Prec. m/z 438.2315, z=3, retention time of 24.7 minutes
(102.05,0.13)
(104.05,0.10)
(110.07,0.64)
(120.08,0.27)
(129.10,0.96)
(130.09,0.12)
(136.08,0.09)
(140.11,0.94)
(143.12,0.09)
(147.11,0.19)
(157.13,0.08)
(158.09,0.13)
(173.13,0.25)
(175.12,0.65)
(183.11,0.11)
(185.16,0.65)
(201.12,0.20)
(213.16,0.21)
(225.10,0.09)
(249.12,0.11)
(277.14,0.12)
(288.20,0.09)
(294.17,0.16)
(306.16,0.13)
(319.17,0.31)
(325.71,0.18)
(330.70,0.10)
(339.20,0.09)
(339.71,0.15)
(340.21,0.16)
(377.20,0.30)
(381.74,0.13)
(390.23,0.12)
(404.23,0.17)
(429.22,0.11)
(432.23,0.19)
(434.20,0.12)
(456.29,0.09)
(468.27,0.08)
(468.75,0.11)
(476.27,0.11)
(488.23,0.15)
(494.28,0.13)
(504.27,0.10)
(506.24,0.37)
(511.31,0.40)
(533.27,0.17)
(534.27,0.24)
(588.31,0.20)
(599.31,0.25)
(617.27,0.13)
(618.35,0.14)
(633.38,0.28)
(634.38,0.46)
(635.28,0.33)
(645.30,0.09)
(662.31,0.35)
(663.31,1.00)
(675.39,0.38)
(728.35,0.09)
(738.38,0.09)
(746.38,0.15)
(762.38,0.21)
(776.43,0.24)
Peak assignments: 102.05 imm(E) | 104.05 imm(M) | 110.07 imm(H) | 158.09 y1-NH3+ | 175.12 y1+ | 277.14 b2-NH3+ | 294.17 b2+ | 306.16 y2+ | 330.70 b5-H2O++ | 339.71 b5++ | 377.20 y3+ | 390.23 b3-NH3+ | 404.23 b6++ | 432.23 prec-H2O+++ | 468.75 b7++ | 476.27 b4-H2O+ | 488.23 y4-H2O+ | 494.28 b4+ | 504.27 b8++ | 506.24 y4+ | 588.31 y9++ | 617.27 y5-H2O+ | 635.28 y5+
What it could be:
1. HRISK(+56.03)EEAMR | strong
Molecular formula: C54H93N19O17S | Precursor mass error: +0.7 ppm | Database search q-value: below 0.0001 | Protein: Large ribosomal subunit protein uL5 (RPL11, P62913) | Residues: 155-164 | Order not fixed by the main ion series: I3-S4

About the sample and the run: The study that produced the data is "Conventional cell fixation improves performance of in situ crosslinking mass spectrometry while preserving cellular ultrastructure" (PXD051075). Species in the dataset: Escherichia coli and Homo sapiens. The peptides result from digestion with trypsin. Instrument used: Orbitrap Eclipse. Fragmentation used: HCD.